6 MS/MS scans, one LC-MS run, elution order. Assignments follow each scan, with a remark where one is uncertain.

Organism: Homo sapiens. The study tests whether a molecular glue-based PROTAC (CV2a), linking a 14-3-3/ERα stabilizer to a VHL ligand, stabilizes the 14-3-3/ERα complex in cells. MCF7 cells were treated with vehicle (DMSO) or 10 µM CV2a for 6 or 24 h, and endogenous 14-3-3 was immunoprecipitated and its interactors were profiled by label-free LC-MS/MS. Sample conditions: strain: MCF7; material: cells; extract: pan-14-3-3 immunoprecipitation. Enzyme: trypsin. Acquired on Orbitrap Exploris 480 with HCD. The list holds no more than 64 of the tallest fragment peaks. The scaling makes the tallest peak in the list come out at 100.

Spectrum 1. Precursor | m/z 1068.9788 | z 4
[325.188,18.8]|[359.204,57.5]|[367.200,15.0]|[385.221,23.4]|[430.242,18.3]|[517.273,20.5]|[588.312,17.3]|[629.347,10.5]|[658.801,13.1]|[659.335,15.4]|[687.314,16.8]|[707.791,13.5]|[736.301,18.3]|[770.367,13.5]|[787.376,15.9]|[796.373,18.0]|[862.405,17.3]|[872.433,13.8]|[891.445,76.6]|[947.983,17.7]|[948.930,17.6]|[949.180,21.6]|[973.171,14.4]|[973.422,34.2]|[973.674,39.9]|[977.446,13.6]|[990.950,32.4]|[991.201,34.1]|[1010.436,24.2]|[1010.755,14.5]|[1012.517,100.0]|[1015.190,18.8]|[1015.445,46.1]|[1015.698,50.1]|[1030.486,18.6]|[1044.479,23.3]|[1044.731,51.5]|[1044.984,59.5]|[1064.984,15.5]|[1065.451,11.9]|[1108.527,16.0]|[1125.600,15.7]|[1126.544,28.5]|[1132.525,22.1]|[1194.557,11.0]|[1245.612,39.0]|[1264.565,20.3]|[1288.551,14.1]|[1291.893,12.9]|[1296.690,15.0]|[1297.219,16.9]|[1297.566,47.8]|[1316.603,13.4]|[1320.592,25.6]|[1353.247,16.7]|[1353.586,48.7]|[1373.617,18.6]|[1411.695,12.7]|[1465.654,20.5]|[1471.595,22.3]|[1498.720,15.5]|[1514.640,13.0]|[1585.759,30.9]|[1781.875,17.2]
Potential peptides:
* SKPAPSESAGYGIPLKDGDEKTDEEAEGPYS(+79.97)DNEMLTHK, weak
Fragment ions:
[325.188,18.8] ?|[359.204,57.5] ?|[367.200,15.0] b4-NH3|[385.221,23.4] y3|[430.242,18.3] ?|[517.273,20.5] ?|[588.312,17.3] ?|[629.347,10.5] y5|[658.801,13.1] y11-H3PO4++|[659.335,15.4] ?|[687.314,16.8] y12-H3PO4++|[707.791,13.5] y11++|[736.301,18.3] y12++|[770.367,13.5] ?|[787.376,15.9] ?|[796.373,18.0] ?|[862.405,17.3] ?|[872.433,13.8] y7|[891.445,76.6] ?|[947.983,17.7] ?|[948.930,17.6] ?|[949.180,21.6] ?|[973.171,14.4] ?|[973.422,34.2] ?|[973.674,39.9] ?|[977.446,13.6] ?|[990.950,32.4] ?|[991.201,34.1] ?|[1010.436,24.2] ?|[1010.755,14.5] ?|[1012.517,100.0] ?|[1015.190,18.8] y37++++|[1015.445,46.1] y37++++ isotope|[1015.698,50.1] y37++++ 2nd isotope|[1030.486,18.6] ?|[1044.479,23.3] prec-H3PO4++++|[1044.731,51.5] prec-H3PO4++++ isotope|[1044.984,59.5] prec-H3PO4++++ 2nd isotope|[1064.984,15.5] ?|[1065.451,11.9] ?|[1108.527,16.0] ?|[1125.600,15.7] ?|[1126.544,28.5] ?|[1132.525,22.1] b12|[1194.557,11.0] ?|[1245.612,39.0] b13|[1264.565,20.3] ?|[1288.551,14.1] ?|[1291.893,12.9] ?|[1296.690,15.0] ?|[1297.219,16.9] y35+++|[1297.566,47.8] ?|[1316.603,13.4] y11-H3PO4|[1320.592,25.6] ?|[1353.247,16.7] y37+++|[1353.586,48.7] y37+++ isotope|[1373.617,18.6] y12-H3PO4|[1411.695,12.7] ?|[1465.654,20.5] y26-H3PO4++|[1471.595,22.3] y12|[1498.720,15.5] ?|[1514.640,13.0] y26++|[1585.759,30.9] ?|[1781.875,17.2] ?

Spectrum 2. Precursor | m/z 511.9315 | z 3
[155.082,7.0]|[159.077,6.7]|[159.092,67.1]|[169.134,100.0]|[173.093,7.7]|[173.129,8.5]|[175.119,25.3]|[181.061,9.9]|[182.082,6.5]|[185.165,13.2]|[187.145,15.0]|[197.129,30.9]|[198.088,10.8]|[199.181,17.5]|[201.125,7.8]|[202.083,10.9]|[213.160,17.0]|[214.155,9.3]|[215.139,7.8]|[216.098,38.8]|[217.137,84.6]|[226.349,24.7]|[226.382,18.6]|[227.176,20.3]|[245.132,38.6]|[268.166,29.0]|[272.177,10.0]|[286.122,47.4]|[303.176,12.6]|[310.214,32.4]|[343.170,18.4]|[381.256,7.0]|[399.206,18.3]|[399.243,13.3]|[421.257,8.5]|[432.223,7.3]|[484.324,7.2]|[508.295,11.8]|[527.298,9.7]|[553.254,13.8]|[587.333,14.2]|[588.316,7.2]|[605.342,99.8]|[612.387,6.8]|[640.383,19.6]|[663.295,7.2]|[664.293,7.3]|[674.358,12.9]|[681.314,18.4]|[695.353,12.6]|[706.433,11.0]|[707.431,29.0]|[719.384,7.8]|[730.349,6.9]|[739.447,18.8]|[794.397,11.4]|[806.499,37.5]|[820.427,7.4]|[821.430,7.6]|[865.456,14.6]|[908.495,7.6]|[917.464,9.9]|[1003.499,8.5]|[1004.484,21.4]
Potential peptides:
* LMATLSN(-17.03)TNPSFVR, moderate
Fragment ions:
[155.082,7.0] ?|[159.077,6.7] ?|[159.092,67.1] ?|[169.134,100.0] ?|[173.093,7.7] ?|[173.129,8.5] ?|[175.119,25.3] y1|[181.061,9.9] ?|[182.082,6.5] ?|[185.165,13.2] ?|[187.145,15.0] ?|[197.129,30.9] ?|[198.088,10.8] ?|[199.181,17.5] ?|[201.125,7.8] ?|[202.083,10.9] ?|[213.160,17.0] ?|[214.155,9.3] ?|[215.139,7.8] ?|[216.098,38.8] ?|[217.137,84.6] a2|[226.349,24.7] ?|[226.382,18.6] ?|[227.176,20.3] ?|[245.132,38.6] b2|[268.166,29.0] ?|[272.177,10.0] ?|[286.122,47.4] ?|[303.176,12.6] y5++|[310.214,32.4] ?|[343.170,18.4] ?|[381.256,7.0] ?|[399.206,18.3] b4-H2O|[399.243,13.3] ?|[421.257,8.5] y3|[432.223,7.3] ?|[484.324,7.2] ?|[508.295,11.8] y4|[527.298,9.7] ?|[553.254,13.8] ?|[587.333,14.2] y5-H2O|[588.316,7.2] y5-NH3|[605.342,99.8] y5|[612.387,6.8] ?|[640.383,19.6] ?|[663.295,7.2] ?|[664.293,7.3] ?|[674.358,12.9] ?|[681.314,18.4] ?|[695.353,12.6] ?|[706.433,11.0] ?|[707.431,29.0] ?|[719.384,7.8] y6|[730.349,6.9] ?|[739.447,18.8] ?|[794.397,11.4] ?|[806.499,37.5] ?|[820.427,7.4] y7|[821.430,7.6] y7 isotope|[865.456,14.6] ?|[908.495,7.6] ?|[917.464,9.9] ?|[1003.499,8.5] ?|[1004.484,21.4] y9

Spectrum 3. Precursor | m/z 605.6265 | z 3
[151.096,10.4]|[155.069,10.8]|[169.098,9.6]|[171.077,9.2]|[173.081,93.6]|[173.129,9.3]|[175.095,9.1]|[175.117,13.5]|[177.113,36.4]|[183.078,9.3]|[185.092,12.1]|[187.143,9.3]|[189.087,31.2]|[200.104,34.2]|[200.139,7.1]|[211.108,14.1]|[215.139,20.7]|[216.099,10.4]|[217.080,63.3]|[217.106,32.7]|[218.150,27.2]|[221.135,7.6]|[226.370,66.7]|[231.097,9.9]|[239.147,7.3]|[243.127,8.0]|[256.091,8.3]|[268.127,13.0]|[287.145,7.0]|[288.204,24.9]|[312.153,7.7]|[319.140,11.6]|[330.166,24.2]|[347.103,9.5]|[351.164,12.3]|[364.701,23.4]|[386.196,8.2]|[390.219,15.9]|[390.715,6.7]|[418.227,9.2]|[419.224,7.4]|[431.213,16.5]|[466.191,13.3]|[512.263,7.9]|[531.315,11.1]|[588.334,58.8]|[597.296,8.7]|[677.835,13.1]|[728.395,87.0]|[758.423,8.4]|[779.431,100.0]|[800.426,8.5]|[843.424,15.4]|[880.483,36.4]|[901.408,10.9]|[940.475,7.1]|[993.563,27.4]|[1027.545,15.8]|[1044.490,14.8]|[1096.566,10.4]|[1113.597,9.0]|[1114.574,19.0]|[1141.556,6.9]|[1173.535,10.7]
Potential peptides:
* AQVTELEDELT(-18.01)AAEDAK, very weak
* AQVTELEDELTAAED(-18.01)AK, very weak
* AQVTELEDELTAAE(-18.01)DAK, very weak
Too few site-determining ions to place the modification firmly.
Fragment ions, taking the likeliest candidate:
[151.096,10.4] ?|[155.069,10.8] ?|[169.098,9.6] ?|[171.077,9.2] ?|[173.081,93.6] ?|[173.129,9.3] ?|[175.095,9.1] ?|[175.117,13.5] ?|[177.113,36.4] ?|[183.078,9.3] b2-NH3|[185.092,12.1] ?|[187.143,9.3] ?|[189.087,31.2] ?|[200.104,34.2] b2|[200.139,7.1] y2-H2O|[211.108,14.1] ?|[215.139,20.7] ?|[216.099,10.4] ?|[217.080,63.3] ?|[217.106,32.7] ?|[218.150,27.2] y2|[221.135,7.6] ?|[226.370,66.7] ?|[231.097,9.9] ?|[239.147,7.3] ?|[243.127,8.0] ?|[256.091,8.3] ?|[268.127,13.0] ?|[287.145,7.0] ?|[288.204,24.9] ?|[312.153,7.7] ?|[319.140,11.6] ?|[330.166,24.2] ?|[347.103,9.5] ?|[351.164,12.3] ?|[364.701,23.4] ?|[386.196,8.2] ?|[390.219,15.9] ?|[390.715,6.7] ?|[418.227,9.2] ?|[419.224,7.4] ?|[431.213,16.5] ?|[466.191,13.3] ?|[512.263,7.9] ?|[531.315,11.1] ?|[588.334,58.8] ?|[597.296,8.7] ?|[677.835,13.1] ?|[728.395,87.0] ?|[758.423,8.4] ?|[779.431,100.0] ?|[800.426,8.5] y8|[843.424,15.4] ?|[880.483,36.4] ?|[901.408,10.9] ?|[940.475,7.1] ?|[993.563,27.4] ?|[1027.545,15.8] ?|[1044.490,14.8] y10|[1096.566,10.4] ?|[1113.597,9.0] ?|[1114.574,19.0] ?|[1141.556,6.9] ?|[1173.535,10.7] y11

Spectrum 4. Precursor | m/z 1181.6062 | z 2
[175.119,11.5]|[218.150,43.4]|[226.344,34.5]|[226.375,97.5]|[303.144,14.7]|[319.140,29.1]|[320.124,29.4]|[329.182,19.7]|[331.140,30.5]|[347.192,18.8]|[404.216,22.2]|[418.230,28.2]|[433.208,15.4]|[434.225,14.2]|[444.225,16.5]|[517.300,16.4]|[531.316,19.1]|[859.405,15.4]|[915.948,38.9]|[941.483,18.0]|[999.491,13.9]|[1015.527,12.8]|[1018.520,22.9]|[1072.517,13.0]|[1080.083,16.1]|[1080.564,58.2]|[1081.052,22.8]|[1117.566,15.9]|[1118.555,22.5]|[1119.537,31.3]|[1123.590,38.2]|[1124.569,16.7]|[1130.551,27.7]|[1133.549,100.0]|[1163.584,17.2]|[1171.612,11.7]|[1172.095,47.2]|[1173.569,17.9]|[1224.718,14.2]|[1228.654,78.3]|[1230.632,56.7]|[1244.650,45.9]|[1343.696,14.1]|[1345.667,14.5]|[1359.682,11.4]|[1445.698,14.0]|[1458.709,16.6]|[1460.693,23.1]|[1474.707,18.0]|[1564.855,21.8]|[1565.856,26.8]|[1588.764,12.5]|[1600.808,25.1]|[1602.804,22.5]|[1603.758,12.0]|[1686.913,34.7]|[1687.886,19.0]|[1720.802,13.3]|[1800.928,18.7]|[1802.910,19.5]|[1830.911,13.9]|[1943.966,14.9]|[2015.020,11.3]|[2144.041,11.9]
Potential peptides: not identified

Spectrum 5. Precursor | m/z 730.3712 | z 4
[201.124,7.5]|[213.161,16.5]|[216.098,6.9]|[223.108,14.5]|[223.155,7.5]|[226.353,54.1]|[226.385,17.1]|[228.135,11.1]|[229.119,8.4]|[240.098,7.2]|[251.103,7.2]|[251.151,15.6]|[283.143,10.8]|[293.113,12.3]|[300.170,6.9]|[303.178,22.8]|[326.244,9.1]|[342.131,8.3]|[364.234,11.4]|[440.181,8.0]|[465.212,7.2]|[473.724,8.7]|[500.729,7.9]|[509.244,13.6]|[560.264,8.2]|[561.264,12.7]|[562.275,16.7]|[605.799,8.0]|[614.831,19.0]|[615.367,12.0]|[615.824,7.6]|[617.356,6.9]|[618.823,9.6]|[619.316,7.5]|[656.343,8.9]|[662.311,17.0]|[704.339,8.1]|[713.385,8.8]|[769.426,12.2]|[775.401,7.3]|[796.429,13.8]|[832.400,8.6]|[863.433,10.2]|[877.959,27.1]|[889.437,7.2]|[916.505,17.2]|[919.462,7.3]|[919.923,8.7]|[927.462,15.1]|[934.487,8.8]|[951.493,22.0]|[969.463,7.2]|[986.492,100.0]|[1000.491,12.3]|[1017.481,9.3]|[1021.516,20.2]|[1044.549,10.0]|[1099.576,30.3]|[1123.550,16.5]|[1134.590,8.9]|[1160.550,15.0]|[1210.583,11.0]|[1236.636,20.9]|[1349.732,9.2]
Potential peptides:
* FNK(+57.02)EQQNAFYEILHLPNLTEEQR, very weak
* (+57.02)-FNKEQQNAFYEILHLPNLTEEQR, very weak
* FNKE(+57.02)QQNAFYEILHLPNLTEEQR, very weak
Too few site-determining ions to place the modification firmly.
Fragment ions, taking the likeliest candidate:
[201.124,7.5] ?|[213.161,16.5] ?|[216.098,6.9] ?|[223.108,14.5] ?|[223.155,7.5] internal LH-CO|[226.353,54.1] ?|[226.385,17.1] ?|[228.135,11.1] internal NL|[229.119,8.4] ?|[240.098,7.2] ?|[251.103,7.2] ?|[251.151,15.6] internal LH|[283.143,10.8] ?|[293.113,12.3] internal YE|[300.170,6.9] internal NK(+57.02)|[303.178,22.8] y2|[326.244,9.1] ?|[342.131,8.3] ?|[364.234,11.4] internal ILH|[440.181,8.0] internal FYE|[465.212,7.2] b7-NH3++|[473.724,8.7] b7++|[500.729,7.9] b8-NH3++|[509.244,13.6] b8++|[560.264,8.2] ?|[561.264,12.7] y4|[562.275,16.7] ?|[605.799,8.0] ?|[614.831,19.0] ?|[615.367,12.0] ?|[615.824,7.6] ?|[617.356,6.9] ?|[618.823,9.6] y10++|[619.316,7.5] ?|[656.343,8.9] ?|[662.311,17.0] y5|[704.339,8.1] b5|[713.385,8.8] ?|[769.426,12.2] ?|[775.401,7.3] y6|[796.429,13.8] y13++|[832.400,8.6] b6|[863.433,10.2] ?|[877.959,27.1] y14++|[889.437,7.2] y7|[916.505,17.2] ?|[919.462,7.3] ?|[919.923,8.7] ?|[927.462,15.1] ?|[934.487,8.8] ?|[951.493,22.0] y15++|[969.463,7.2] y8-NH3|[986.492,100.0] y8|[1000.491,12.3] ?|[1017.481,9.3] b8|[1021.516,20.2] ?|[1044.549,10.0] ?|[1099.576,30.3] y9|[1123.550,16.5] ?|[1134.590,8.9] ?|[1160.550,15.0] ?|[1210.583,11.0] ?|[1236.636,20.9] y10|[1349.732,9.2] y11

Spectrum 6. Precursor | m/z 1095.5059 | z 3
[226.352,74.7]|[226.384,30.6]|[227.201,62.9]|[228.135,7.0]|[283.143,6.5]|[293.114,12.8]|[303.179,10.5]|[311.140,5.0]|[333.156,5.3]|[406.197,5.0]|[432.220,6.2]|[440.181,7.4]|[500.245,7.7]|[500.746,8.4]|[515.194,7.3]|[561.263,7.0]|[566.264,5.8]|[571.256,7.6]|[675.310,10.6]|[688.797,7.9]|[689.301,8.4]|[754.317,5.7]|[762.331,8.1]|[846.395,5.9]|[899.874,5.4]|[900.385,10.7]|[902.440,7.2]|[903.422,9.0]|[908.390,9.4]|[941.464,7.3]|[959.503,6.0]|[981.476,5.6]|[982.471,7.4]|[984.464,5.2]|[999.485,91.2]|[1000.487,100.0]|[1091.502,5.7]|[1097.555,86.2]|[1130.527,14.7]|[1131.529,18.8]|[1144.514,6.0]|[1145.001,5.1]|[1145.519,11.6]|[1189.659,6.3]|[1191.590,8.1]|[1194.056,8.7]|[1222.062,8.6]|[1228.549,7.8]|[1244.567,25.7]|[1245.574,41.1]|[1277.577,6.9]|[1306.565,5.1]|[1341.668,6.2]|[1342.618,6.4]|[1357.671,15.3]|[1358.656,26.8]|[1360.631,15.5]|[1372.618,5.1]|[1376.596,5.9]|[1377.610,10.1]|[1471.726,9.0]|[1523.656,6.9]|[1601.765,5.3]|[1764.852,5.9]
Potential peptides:
* ADNNFNKEQQNAFYEILN(+0.98)MPNLNEEQR, weak
* ADNNFNKEQQNAFYEILNMPN(+0.98)LNEEQR, very weak
Too few site-determining ions to place the modification firmly.
Fragment ions, taking the likeliest candidate:
[226.352,74.7] ?|[226.384,30.6] ?|[227.201,62.9] ?|[228.135,7.0] ?|[283.143,6.5] ?|[293.114,12.8] ?|[303.179,10.5] y2|[311.140,5.0] ?|[333.156,5.3] internal NAF|[406.197,5.0] internal YEI|[432.220,6.2] y3|[440.181,7.4] internal FYE|[500.245,7.7] y8++|[500.746,8.4] y8++ isotope|[515.194,7.3] ?|[561.263,7.0] y4|[566.264,5.8] ?|[571.256,7.6] ?|[675.310,10.6] y5|[688.797,7.9] ?|[689.301,8.4] ?|[754.317,5.7] ?|[762.331,8.1] ?|[846.395,5.9] ?|[899.874,5.4] ?|[900.385,10.7] ?|[902.440,7.2] y7|[903.422,9.0] ?|[908.390,9.4] ?|[941.464,7.3] ?|[959.503,6.0] ?|[981.476,5.6] y8-H2O|[982.471,7.4] y8-NH3|[984.464,5.2] ?|[999.485,91.2] y8|[1000.487,100.0] y8 isotope|[1091.502,5.7] ?|[1097.555,86.2] ?|[1130.527,14.7] y9|[1131.529,18.8] y9 isotope|[1144.514,6.0] ?|[1145.001,5.1] ?|[1145.519,11.6] ?|[1189.659,6.3] ?|[1191.590,8.1] ?|[1194.056,8.7] ?|[1222.062,8.6] ?|[1228.549,7.8] y10-NH3|[1244.567,25.7] ?|[1245.574,41.1] y10|[1277.577,6.9] ?|[1306.565,5.1] ?|[1341.668,6.2] ?|[1342.618,6.4] ?|[1357.671,15.3] ?|[1358.656,26.8] y11|[1360.631,15.5] ?|[1372.618,5.1] ?|[1376.596,5.9] ?|[1377.610,10.1] ?|[1471.726,9.0] y12|[1523.656,6.9] ?|[1601.765,5.3] ?|[1764.852,5.9] ?